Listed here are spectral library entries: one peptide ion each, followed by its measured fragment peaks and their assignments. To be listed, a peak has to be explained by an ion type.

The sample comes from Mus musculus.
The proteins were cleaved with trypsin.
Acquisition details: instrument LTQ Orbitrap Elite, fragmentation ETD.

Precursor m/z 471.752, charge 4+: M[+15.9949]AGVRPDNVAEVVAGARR
BEGIN PEAKS
159.100(59) <z1>
175.119(6) <y1>
293.127(18) <c3>
315.202(6) <z2>
316.209(5) <z2+1>
386.239(8) <z3>
392.196(43) <c4>
421.242(11) <z8(2+)>
456.763(9) <z9(2+)>
506.289(13) <z10(2+)>
514.303(100) <z5>
563.316(48) <z11(2+)>
574.309(11) <z17(3+)>
645.349(33) <c6>
686.357(8) <c13(2+)>
747.404(41) <z14(2+)>
750.380(6) <c15(2+)>
750.884(7) <c15(2+) M+1>
760.375(45) <c7>
785.906(7) <c16(2+)>
786.403(7) <c16(2+) M+1>
796.944(13) <z15(2+)>
825.441(5) <z16(2+)>
841.473(7) <z8>
842.480(9) <z8+1>
860.965(10) <z17(2+)>
863.956(64) <c17(2+)>
874.419(14) <c8>
912.508(20) <z9>
973.485(8) <c9>
1011.577(8) <z10>
1012.592(9) <z10+1>
1044.519(9) <c10>
1125.613(6) <z11>
1126.632(22) <z11+1>
1241.656(16) <z12+1>
1494.815(18) <z14+1>
1495.809(19) <z14+1 M+1>
1726.892(8) <c17>
END PEAKS
Chance of being right: 0.99

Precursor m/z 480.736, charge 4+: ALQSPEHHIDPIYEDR
BEGIN PEAKS
159.100(71) <z1>
175.118(7) <y1>
202.155(34) <c2>
274.127(38) <z2>
290.146(6) <y2>
330.214(23) <c3>
403.169(42) <z3>
446.201(4) <z7(2+)>
459.232(36) <c8(2+)>
502.743(8) <z8(2+)>
514.298(8) <c5>
515.774(19) <c9(2+)>
566.233(90) <z4>
571.273(40) <z9(2+)>
582.251(61) <y4>
611.627(13) <z15(3+)>
643.340(53) <c6>
678.357(100) <c12(2+)>
695.334(7) <y5>
704.325(7) <z11(2+)>
759.886(36) <c13(2+)>
760.389(37) <c13(2+) M+1>
780.398(44) <c7>
792.391(4) <y6>
796.366(25) <z13(2+)>
824.411(34) <c14(2+)>
860.395(38) <z14(2+)>
860.899(45) <z14(2+) M+1>
881.924(70) <c15(2+)>
882.424(86) <c15(2+) M+1>
891.396(15) <z7>
916.930(5) <z15(2+)>
1004.482(24) <z8>
1030.540(12) <c9>
1141.541(5) <z9>
1142.544(20) <z9+1>
1355.698(5) <c12>
1592.730(7) <z13+1>
1593.725(8) <z13+1 M+1>
END PEAKS
Chance of being right: 0.99

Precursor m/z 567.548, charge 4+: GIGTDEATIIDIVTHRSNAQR
BEGIN PEAKS
159.100(100) <z1>
175.118(14) <y1>
287.157(22) <z2>
346.207(16) <c4>
358.191(83) <z3>
461.234(48) <c5>
472.240(26) <z4>
559.268(12) <z5>
583.322(18) <z10(2+)>
583.823(20) <z10(2+) M+1>
590.278(28) <c6>
640.833(44) <z11(2+)>
661.316(15) <c7>
697.375(9) <z12(2+)>
716.383(20) <z6+1>
732.046(13) <z20(3+)>
804.439(16) <z14(2+)>
804.942(23) <z14(2+) M+1>
839.958(19) <z15(2+)>
840.459(32) <z15(2+) M+1>
855.470(12) <c16(2+)>
875.461(10) <c9>
898.978(13) <c17(2+)>
899.481(27) <c17(2+) M+1>
904.480(55) <z16(2+)>
956.000(24) <c18(2+)>
962.005(10) <z17(2+)>
988.527(46) <c10>
991.516(19) <c19(2+)>
1041.032(9) <z19(2+)>
1055.542(90) <c20(2+)>
1103.551(24) <c11>
1553.818(32) <c15>
1808.965(10) <z16+1>
END PEAKS
Chance of being right: 0.99